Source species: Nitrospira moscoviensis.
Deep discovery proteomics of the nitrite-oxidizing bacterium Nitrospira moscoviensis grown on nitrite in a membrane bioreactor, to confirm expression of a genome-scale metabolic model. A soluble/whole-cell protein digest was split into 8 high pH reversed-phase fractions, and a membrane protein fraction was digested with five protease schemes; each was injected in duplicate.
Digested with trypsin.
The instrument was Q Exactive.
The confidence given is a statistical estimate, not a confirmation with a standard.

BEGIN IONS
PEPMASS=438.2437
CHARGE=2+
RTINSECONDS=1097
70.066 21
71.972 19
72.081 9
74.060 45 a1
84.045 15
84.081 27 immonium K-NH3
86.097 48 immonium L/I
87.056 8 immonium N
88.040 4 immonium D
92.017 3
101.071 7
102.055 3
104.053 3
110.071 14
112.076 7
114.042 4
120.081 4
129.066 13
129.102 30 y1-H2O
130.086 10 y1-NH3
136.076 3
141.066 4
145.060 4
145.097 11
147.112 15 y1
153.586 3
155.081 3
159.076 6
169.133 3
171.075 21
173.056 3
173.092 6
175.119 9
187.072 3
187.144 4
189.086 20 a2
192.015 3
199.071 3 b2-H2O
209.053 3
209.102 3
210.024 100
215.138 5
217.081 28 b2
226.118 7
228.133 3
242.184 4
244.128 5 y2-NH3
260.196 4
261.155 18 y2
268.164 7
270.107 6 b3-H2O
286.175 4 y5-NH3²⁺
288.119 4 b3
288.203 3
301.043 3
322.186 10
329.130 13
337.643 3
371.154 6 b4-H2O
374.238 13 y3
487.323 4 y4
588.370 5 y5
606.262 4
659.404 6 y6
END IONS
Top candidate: TDATILNK
ID confidence: very strong
Molecular formula: C37H66N10O14
Monoisotopic mass: 874.4760 Da
Precursor mass error: -3.6 ppm
Intensity explained: 45%
Cleavages seen: 6 of 7
Source protein: DUF3592 domain-containing protein (NITMOv2_1064, A0A0K2G981)
Neutral mass: 874.473 Da